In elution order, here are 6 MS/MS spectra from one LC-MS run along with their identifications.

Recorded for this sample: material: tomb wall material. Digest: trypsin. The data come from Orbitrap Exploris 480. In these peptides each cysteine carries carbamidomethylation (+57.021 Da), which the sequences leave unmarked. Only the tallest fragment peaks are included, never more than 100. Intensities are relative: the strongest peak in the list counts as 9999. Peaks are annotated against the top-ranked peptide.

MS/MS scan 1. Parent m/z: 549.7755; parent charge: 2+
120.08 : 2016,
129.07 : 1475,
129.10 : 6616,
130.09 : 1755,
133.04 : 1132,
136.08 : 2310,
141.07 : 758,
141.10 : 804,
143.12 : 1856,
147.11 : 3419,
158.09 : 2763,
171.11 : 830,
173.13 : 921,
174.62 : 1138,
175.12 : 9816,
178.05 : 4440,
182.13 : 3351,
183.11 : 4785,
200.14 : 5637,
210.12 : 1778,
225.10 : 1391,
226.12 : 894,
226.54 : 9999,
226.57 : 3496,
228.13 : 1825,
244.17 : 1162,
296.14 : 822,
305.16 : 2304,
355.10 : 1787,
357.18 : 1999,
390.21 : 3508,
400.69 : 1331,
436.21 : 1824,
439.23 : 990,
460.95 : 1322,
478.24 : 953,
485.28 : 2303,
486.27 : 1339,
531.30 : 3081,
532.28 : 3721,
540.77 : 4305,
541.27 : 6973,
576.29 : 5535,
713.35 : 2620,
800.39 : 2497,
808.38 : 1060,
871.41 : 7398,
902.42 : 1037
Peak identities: 175.12 (y(1)), 390.21 (y(4)), 576.29 (y(5)), 713.35 (y(6)), 357.18 (y(6)²⁺), 800.39 (y(7)), 400.69 (y(7)²⁺), 871.41 (y(8)), 436.21 (y(8)²⁺), 228.13 (b(2)), 158.09 (y(1)-NH3), 210.12 (b(2)-H2O), 200.14 (a(2)), 540.77 (prec-H2O²⁺), 541.27 (prec-NH3²⁺), 143.12 (VA-CO internal), 171.11 (VA internal), 225.10 (SH internal)
Assignment: QVASHWGGTR
Assignment confidence: very high
Calculated monoisotopic mass: 1097.5366 Da
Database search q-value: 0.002

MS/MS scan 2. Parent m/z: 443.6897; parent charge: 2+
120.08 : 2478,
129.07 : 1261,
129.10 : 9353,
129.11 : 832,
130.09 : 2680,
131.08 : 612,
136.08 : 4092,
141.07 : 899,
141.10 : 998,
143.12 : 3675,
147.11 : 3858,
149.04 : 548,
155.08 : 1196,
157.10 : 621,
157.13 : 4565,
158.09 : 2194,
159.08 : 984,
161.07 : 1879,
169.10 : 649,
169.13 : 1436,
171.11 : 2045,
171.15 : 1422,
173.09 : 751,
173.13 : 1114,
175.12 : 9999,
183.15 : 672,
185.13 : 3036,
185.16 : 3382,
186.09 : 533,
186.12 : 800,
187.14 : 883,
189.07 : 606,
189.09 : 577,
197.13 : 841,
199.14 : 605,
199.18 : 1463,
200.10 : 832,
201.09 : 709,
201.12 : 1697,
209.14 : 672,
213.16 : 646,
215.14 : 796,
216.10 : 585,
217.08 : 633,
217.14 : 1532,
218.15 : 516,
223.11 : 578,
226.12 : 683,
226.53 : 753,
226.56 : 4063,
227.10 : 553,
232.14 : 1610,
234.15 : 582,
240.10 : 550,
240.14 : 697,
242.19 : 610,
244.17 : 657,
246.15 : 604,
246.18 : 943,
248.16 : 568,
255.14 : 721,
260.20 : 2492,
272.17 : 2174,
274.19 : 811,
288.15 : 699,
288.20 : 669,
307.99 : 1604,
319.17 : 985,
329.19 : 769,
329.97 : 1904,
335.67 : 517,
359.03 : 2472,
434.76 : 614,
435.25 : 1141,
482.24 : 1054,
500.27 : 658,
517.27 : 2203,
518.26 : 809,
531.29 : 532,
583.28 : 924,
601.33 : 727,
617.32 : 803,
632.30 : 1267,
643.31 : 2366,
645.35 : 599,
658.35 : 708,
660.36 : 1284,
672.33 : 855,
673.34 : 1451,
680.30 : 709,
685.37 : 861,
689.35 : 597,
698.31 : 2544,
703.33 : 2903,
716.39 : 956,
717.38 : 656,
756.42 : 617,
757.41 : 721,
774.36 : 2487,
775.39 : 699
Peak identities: 175.12 (y(1)), 319.17 (y(3)), 482.24 (y(4)), 583.28 (y(5)), 698.31 (y(6)), 189.07 (b(2)), 158.09 (y(1)-NH3), 680.30 (y(6)-H2O), 161.07 (a(2)), 129.11 (Imm-R), 136.08 (Imm-Y)
Assignment: GMDTYGSR
Assignment confidence: very high
Calculated monoisotopic mass: 885.3651 Da
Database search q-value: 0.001

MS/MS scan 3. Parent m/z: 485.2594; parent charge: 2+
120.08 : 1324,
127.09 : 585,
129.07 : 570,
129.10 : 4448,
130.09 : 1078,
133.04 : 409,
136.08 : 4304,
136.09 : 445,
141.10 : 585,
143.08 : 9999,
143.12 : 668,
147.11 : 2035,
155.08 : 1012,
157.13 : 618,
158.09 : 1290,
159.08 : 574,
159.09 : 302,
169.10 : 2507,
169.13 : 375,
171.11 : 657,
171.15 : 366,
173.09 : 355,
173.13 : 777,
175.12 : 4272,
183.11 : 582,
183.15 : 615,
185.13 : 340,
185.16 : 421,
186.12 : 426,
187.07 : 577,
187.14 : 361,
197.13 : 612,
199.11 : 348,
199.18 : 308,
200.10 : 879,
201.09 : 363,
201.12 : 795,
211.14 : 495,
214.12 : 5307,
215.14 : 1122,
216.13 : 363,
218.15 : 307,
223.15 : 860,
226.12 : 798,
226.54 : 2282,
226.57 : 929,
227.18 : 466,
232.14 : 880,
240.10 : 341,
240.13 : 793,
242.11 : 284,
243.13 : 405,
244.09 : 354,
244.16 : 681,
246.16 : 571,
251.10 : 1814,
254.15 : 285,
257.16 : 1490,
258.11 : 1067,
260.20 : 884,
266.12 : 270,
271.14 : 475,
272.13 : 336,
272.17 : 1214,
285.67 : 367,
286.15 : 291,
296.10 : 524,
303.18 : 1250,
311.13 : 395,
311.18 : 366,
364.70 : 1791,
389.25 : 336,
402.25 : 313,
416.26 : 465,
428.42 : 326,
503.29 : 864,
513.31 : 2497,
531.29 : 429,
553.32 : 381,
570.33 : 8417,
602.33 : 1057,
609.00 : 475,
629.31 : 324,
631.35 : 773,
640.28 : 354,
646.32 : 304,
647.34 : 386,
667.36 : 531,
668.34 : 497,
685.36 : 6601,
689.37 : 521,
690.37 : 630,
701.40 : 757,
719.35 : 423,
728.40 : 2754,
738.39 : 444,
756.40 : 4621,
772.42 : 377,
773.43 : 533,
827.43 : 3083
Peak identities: 175.12 (y(1)), 232.14 (y(2)), 303.18 (y(3)), 416.26 (y(4)), 513.31 (y(5)), 257.16 (y(5)²⁺), 570.33 (y(6)), 285.67 (y(6)²⁺), 685.36 (y(7)), 756.40 (y(8)), 827.43 (y(9)), 143.08 (b(2)), 214.12 (b(3)), 158.09 (y(1)-NH3), 286.15 (y(3)-NH3), 668.34 (y(7)-NH3), 186.12 (a(3)), 127.09 (GP-CO internal), 129.07 (AG internal), 155.08 (GP internal), 157.13 (LA-CO internal), 159.08 (AD-CO internal), 183.15 (PL-CO internal), 185.13 (LA internal), 187.07 (AD internal), 211.14 (PL internal), 244.09 (ADG internal), 258.11 (AAD internal)
Assignment: AAAADGPLAGR
Assignment confidence: very high
Calculated monoisotopic mass: 968.5039 Da
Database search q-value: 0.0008

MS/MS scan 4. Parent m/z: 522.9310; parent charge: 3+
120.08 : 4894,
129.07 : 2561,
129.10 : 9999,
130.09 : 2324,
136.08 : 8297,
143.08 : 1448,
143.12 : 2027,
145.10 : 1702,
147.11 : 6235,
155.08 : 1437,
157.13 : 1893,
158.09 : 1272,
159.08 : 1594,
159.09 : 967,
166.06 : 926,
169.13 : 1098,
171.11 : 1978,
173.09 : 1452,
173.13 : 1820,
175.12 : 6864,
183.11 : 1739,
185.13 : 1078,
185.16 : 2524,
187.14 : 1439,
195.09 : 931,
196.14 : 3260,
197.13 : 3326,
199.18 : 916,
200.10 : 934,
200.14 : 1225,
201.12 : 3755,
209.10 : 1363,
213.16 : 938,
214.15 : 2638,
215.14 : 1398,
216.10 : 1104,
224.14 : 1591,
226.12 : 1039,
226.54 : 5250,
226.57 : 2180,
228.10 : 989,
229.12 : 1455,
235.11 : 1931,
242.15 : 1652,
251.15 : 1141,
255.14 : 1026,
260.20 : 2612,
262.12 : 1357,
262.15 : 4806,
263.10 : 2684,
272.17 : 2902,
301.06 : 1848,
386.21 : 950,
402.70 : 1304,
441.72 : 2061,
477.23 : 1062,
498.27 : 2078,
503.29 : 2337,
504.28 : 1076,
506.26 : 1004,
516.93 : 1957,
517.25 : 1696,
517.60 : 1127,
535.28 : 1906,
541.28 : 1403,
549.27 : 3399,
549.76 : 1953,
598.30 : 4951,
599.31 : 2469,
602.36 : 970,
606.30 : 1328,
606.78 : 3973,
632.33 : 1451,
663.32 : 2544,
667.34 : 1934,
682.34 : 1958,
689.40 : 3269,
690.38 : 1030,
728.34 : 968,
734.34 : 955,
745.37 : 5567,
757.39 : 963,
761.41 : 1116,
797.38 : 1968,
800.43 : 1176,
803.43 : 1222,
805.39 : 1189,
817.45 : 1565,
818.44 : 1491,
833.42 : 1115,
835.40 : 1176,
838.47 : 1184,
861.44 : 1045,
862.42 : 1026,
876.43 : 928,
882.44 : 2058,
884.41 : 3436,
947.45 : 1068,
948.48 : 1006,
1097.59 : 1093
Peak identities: 175.12 (y(1)), 541.28 (y(4)), 598.30 (y(5)), 745.37 (y(6)), 882.44 (y(7)), 441.72 (y(7)²⁺), 477.23 (y(8)²⁺), 549.27 (y(10)²⁺), 606.78 (y(11)²⁺), 663.32 (y(12)²⁺), 242.15 (b(2)), 158.09 (y(1)-NH3), 386.21 (y(3)-H2O), 728.34 (y(6)-NH3), 224.14 (b(2)-H2O), 667.34 (b(7)-H2O), 805.39 (b(8)-NH3), 402.70 (b(8)-H2O²⁺), 214.15 (a(2)), 516.93 (prec-H2O³⁺), 517.25 (prec-NH3³⁺), 216.10 (SGA internal), 120.08 (Imm-F)
Assignment: QLLDSGAHFGHQTR
Assignment confidence: very high
Calculated monoisotopic mass: 1565.7699 Da
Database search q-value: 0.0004

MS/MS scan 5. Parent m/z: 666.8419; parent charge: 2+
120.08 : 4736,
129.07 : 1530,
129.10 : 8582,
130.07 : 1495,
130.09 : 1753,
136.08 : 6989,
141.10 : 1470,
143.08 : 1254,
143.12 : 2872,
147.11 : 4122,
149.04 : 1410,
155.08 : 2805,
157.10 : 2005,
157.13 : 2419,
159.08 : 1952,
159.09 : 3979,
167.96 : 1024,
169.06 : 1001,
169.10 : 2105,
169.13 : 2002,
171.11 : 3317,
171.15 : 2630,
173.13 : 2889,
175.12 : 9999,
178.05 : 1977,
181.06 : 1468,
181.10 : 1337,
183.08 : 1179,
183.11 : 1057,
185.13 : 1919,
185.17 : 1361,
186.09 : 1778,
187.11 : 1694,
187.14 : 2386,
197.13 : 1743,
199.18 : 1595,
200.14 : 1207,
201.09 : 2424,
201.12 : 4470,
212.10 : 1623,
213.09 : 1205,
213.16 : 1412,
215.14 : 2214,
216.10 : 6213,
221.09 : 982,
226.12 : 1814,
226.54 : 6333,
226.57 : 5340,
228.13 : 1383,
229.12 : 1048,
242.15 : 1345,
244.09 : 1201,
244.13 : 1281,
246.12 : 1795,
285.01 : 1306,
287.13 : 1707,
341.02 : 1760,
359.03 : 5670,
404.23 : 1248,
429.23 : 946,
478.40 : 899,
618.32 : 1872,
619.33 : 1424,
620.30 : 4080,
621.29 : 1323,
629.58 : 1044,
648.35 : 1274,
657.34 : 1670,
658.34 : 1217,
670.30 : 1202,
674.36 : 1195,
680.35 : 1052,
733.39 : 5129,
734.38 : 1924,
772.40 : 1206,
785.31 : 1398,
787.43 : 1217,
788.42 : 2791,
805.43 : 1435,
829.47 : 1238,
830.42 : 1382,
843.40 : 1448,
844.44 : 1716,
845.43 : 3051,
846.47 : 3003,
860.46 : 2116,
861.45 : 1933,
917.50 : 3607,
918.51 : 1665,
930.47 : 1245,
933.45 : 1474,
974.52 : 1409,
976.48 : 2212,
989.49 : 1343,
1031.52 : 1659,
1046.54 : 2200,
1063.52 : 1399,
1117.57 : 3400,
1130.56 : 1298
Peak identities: 175.12 (y(1)), 620.30 (y(6)), 733.39 (y(7)), 846.47 (y(8)), 917.50 (y(9)), 1046.54 (y(10)), 1117.57 (y(11)), 216.10 (b(2)), 287.13 (b(3)), 658.34 (prec-NH3²⁺)
Assignment: SQAEALLSDATAR
Assignment confidence: very high
Calculated monoisotopic mass: 1331.6681 Da
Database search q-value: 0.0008

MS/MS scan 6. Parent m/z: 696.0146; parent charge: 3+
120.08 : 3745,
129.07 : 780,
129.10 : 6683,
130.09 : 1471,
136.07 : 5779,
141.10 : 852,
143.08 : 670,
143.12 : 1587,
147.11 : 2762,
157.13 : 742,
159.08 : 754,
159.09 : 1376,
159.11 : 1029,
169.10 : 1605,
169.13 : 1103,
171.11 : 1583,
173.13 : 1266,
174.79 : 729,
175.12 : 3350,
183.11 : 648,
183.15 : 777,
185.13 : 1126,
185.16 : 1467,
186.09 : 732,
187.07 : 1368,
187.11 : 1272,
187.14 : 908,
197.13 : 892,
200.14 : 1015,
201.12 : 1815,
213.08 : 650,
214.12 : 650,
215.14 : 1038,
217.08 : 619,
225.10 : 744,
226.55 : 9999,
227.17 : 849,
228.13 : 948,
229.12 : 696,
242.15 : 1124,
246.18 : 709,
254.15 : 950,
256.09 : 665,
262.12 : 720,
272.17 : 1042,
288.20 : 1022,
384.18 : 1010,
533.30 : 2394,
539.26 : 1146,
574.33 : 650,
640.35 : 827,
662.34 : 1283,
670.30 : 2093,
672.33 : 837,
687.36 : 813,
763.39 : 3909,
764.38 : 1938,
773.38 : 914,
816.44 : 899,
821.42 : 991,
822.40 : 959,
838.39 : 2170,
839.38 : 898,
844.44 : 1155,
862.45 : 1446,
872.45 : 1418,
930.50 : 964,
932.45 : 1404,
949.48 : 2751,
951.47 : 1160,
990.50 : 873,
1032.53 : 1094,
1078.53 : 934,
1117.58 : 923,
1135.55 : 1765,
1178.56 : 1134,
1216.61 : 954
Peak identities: 175.12 (y(1)), 533.30 (y(5)), 662.34 (y(6)), 763.39 (y(7)), 862.45 (y(8)), 949.48 (y(9)), 1078.53 (y(10)), 1135.55 (y(11)), 225.10 (b(2)), 539.26 (b(5)), 670.30 (b(6)), 384.18 (b(7)²⁺), 838.39 (b(8)), 951.47 (b(9)), 844.44 (y(8)-H2O), 932.45 (y(9)-NH3), 242.15 (ALG internal)
Assignment: SHSVQMPALGESVTEGTVTR
Assignment confidence: very high
Calculated monoisotopic mass: 2085.0161 Da
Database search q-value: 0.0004